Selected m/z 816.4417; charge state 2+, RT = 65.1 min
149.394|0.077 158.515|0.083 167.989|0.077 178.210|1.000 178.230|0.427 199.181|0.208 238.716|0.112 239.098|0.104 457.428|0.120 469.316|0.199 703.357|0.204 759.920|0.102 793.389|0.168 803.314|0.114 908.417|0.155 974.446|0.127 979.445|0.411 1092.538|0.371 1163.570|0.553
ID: ILK[GG]ALADENEFVR 99%
Calculated monoisotopic mass: 1630.8679 Da | Precursor mass error: +0.6 ppm | Intensity explained: 49% | Bonds covered: 6 of 12 | Protein match: Stalled ribosome sensor GCN1 (GCN1, Q92616) | Organism: Homo sapiens
Peak labels: 199.181 (a2), 469.316 (b3), 703.357 (y11++), 793.389 (y6), 908.417 (y7), 979.445 (y8), 1092.538 (y9), 1163.570 (y10)

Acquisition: The sample analysed here came from Homo sapiens. Recorded for this sample: strain: HEK293T; material: cells; extract: K-ε-GG ubiquitin remnant peptide enrichment. Digestion enzyme: trypsin. Instrument: Orbitrap Fusion Lumos; fragmentation: HCD.